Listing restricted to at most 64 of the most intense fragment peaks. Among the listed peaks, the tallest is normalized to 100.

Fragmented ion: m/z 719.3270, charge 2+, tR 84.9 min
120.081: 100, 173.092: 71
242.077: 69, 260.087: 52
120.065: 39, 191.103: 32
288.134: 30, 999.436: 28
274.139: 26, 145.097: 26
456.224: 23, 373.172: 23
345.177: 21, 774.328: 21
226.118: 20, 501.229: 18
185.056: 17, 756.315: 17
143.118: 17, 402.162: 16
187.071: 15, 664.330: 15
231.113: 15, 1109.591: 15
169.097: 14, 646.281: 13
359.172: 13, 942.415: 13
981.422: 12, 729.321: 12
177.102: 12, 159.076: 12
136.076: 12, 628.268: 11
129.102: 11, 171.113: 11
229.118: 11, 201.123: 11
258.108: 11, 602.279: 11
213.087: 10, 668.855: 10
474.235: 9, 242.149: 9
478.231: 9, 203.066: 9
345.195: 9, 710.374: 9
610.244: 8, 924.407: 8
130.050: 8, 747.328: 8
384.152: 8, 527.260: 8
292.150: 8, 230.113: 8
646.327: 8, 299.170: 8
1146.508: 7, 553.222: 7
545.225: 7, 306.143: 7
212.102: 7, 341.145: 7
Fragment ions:
y1 +T: 120.065
y2 +A: 191.103
y3 +T: 292.150
y7: 664.330
b2 +DS: 203.066
b3 +G: 260.087
b4 +L: 373.172
b5 +Q: 501.229
b6 +T: 602.279
b8 +GD: 774.328
b10 +PA: 942.415
b11 +G: 999.436
b12 +F: 1146.508
y2-H2O: 173.092
y3-H2O: 274.139
y5-H2O: 478.231
b2-H2O: 185.056
b3-H2O: 242.077
b8-H2O: 756.315
b10-H2O: 924.407
b11-H2O: 981.422
a4: 345.177
int GL-CO: 143.118
int TG: 159.076
int PA: 169.097
int GL: 171.113
int QT-H2O: 212.102
int DP: 213.087
int PAG: 226.118
int QT: 230.113
int LQ: 242.149
int GFT-H2O: 288.134
int GLQ: 299.170
int GFT: 306.143
int GDPA: 341.145
int QTGD: 402.162
int PAGFT: 474.235
imm. F: 120.081
Ranking:
1. DSGLQTGDPAGFTAT: near certain, 99%
PTMs: none; Chemical formula: C60H92N16O25; Calculated mass: 1436.6420 Da; Explained intensity: 73%; Bonds covered: 11 of 14; Peptide ends: one end was not made by the enzyme; Order taken from the database: D1-S2, G7-D8, P9-A10

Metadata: Biological source: Marchantia polymorpha. Protease: trypsin. Spectra were recorded on Orbitrap Exploris 480 using HCD fragmentation.